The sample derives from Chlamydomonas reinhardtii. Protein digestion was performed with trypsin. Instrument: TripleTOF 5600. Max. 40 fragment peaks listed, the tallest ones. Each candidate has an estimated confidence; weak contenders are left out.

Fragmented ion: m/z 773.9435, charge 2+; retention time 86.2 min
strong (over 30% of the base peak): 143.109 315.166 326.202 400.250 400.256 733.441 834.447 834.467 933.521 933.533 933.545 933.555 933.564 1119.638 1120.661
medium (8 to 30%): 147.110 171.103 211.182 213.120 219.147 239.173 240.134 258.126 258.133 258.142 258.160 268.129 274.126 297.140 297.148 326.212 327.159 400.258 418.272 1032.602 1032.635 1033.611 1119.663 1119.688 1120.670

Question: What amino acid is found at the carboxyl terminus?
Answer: K = lysine.

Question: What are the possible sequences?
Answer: GISGLSVVTDSLSAIK [secure, 99%]

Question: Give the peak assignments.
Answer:
b4: 315.166
y11: 1119.638
y8: 834.447
y9: 933.521
y4-H2O: 400.256
b3-H2O: 240.134
b3: 258.142
y4: 418.272
y10: 1032.602
y10 isotope: 1033.611
y1: 147.110

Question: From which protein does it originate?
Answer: formate C-acetyltransferase (CHLRE_01g044800v5, A0A2K3E7P1), residues 600 to 615.